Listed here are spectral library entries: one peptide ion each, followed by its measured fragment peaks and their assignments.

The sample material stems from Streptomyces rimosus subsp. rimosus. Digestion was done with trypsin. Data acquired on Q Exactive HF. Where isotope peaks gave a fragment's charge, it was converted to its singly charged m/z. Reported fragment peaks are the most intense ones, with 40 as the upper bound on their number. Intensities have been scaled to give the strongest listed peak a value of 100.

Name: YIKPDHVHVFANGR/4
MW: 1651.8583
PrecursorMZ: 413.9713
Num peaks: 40
120.081 11 Imm-F
129.103 16
136.076 18 Imm-Y
139.087 6
141.102 3
147.112 3
157.097 5
158.093 4 y1-NH3
167.082 10
173.129 16
175.119 9 y1
191.088 5
201.124 8
210.124 5
229.119 6
238.119 97
249.161 4 a2
300.156 3
342.685 3
346.183 5 y3
359.168 4
376.196 5
378.707 8
386.217 3
417.221 10 y4
489.280 6
546.303 6
564.292 9 y5
573.305 3
590.327 100
627.286 7
643.351 11
661.364 19
671.349 8
740.408 10
791.400 3
800.411 4 y7
809.430 11
990.518 5 b8
1248.631 3 y11
Confidence in the match: very high

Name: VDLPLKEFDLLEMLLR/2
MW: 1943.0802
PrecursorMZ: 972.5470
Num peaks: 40
136.076 4
175.119 12 y1
183.150 17 internal-LP-CO
211.145 17 internal-LP
215.103 12 b2
242.187 4 internal-LK
288.204 4 y2
312.156 4
326.171 3 internal-DLP
328.187 9 b3
339.240 20 internal-PLK
354.167 8
401.288 3 y3
425.240 11 b4
468.283 9 internal-PLKE
532.329 12 y4
661.373 10 y5
730.378 4 internal-PLKEFD
774.457 12 y6
777.455 3 b7-H2O
795.464 5 b7
843.463 5
887.541 30 y7
943.530 3
956.548 4
1002.568 24 y8
1129.602 3
1149.636 53 y9
1260.675 4 y10-H2O
1278.679 87 y10
1389.753 3 y11-NH3
1406.774 77 y11
1519.859 31 y12
1598.902 6 y13-H2O
1616.911 100 y13
1648.809 5
1711.989 4 y14-H2O
1729.995 36 y14
1926.081 4
1944.097 50 p
Confidence in the match: very high

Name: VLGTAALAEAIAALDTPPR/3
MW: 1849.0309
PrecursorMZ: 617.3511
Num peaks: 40
157.134 11 internal-AL-CO
175.119 11 y1
185.129 10 internal-AL
185.165 33 a2
201.087 8 internal-AE
213.160 18 b2
256.166 7 internal-AAL
272.172 6 y2
301.151 5 internal-GTAA
352.199 17 y3-NH3
369.225 46 y3
396.227 6
426.246 16
470.273 100 y4
513.305 8 b6
567.287 9 y5-H2O
585.300 59 y5
600.356 6
608.378 7 b7-H2O
626.390 10 b7
680.374 9 y6-H2O
685.351 7
697.425 12 b8
698.384 41 y6
709.395 6
751.413 7 y7-H2O
769.422 59 y7
780.430 8
798.439 10
808.457 10 b9-H2O
822.450 9 y8-H2O
826.468 18 b9
840.459 69 y8
879.494 17 b10-H2O
897.506 40 b10
953.543 18 y9
1010.589 8 b11
1024.582 12 y10
1153.628 9 y11
1224.662 10 y12
Confidence in the match: very high